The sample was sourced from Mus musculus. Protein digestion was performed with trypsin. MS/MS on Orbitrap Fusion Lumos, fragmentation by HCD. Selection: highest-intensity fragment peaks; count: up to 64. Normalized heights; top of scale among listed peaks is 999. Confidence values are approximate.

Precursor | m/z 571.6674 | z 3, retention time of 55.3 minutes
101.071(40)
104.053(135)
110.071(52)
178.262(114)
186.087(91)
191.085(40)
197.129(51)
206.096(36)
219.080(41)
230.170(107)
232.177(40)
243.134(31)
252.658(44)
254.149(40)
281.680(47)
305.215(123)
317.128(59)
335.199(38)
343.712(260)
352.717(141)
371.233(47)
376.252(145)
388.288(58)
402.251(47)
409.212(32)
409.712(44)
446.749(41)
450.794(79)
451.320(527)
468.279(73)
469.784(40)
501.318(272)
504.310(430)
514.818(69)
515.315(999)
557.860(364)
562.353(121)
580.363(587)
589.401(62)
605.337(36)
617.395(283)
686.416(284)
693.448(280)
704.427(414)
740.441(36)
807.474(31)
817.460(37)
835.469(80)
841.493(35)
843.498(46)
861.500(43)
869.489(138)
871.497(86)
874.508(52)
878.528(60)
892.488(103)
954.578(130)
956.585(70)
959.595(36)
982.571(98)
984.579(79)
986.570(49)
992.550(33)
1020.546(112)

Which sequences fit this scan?
(tmtpro)-AQISMGQLEK(tmtpro)
Estimated confidence: confident

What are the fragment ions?
imm Q at 101.07; imm M at 104.05; int GQ at 186.09; int SM-CO at 191.09; int SM at 219.08; int LE at 243.13; y2-H2O++ at 281.68; intact tag at 305.22; int MGQ at 317.13; b1 at 376.25; y4-H2O++ at 402.25; y1 at 451.32; b2 at 504.31; y2-H2O at 562.35; y2 at 580.36; a3 at 589.40; b3 at 617.40; b4-H2O at 686.42; y3 at 693.45; b4 at 704.43; a5 at 807.47; b5-H2O at 817.46; b5 at 835.47; y5-NH3 at 861.50; y5 at 878.53; b6 at 892.49; y6-NH3 at 992.55; b7 at 1020.55

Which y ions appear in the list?
y1, y2, y3 and y5.

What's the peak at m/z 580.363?
m/z 580.363 = y2; the last 2 residues (EK), charge 1+.

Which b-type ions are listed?
b1, b2, b3, b4, b5, b6 and b7.